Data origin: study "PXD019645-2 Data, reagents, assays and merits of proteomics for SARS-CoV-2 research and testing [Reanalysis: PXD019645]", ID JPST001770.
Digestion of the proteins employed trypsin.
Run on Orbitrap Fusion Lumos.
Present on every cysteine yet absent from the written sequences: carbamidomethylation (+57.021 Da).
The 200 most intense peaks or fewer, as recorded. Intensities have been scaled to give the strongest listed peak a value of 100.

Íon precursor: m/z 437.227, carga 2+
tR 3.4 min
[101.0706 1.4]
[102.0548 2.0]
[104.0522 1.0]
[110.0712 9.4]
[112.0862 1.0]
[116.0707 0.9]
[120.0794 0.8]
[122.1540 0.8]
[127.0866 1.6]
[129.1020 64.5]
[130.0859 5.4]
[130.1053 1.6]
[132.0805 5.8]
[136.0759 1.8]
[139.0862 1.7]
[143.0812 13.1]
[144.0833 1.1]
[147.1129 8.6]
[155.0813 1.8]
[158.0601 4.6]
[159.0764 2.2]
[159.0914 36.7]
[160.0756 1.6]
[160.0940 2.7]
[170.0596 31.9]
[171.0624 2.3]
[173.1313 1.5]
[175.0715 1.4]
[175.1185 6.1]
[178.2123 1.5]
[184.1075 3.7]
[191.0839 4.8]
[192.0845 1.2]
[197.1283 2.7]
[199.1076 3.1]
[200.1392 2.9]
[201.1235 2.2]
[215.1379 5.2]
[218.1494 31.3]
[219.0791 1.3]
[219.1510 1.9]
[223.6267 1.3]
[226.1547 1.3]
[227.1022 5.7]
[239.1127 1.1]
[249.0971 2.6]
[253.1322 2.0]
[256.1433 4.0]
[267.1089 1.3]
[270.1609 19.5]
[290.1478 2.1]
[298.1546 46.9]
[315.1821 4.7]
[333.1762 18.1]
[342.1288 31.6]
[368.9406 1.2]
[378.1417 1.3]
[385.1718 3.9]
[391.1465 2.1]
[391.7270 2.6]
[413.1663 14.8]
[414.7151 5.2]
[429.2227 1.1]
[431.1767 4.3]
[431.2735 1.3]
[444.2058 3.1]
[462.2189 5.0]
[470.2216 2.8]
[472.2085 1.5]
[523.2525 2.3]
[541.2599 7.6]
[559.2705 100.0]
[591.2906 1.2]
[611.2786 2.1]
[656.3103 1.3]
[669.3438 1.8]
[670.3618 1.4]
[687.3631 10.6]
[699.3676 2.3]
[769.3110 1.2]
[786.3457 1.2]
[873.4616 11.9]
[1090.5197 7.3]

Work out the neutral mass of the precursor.
Mass (neutral) 872.439 Da, computed as (m/z − 1.00728) × 2.

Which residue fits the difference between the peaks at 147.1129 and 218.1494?
The two peaks differ by 71.0365; this matches alanine (A), residue mass 71.0371.

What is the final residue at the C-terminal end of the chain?
It is lysine (K).

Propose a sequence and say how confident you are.
WKPEDAK, 0.99

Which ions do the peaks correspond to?
147.1129 is y(1), 218.1494 is y(2), 333.1762 is y(3), 462.2189 is y(4), 559.2705 is y(5), 687.3631 is y(6), 315.1821 is b(2), 656.3103 is b(5), 129.1020 is y(1)-H2O, 130.0859 is y(1)-NH3, 200.1392 is y(2)-H2O, 201.1235 is y(2)-NH3, 444.2058 is y(4)-H2O, 541.2599 is y(5)-H2O, 298.1546 is b(2)-NH3, 199.1076 is int. PE-CO, 226.1547 is int. KP, 227.1022 is int. PE, 342.1288 is int. PED, 413.1663 is int. PEDA, 470.2216 is int. KPED, 102.0548 is E immonium, 159.0914 is W immonium, 130.1053 is y(1)-H2O 13C, 160.0940 is W immonium 13C, 219.1510 is y(2) 13C

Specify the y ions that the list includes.
y1, y2, y3, y4, y5 and y6.

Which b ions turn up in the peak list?
b2 and b5.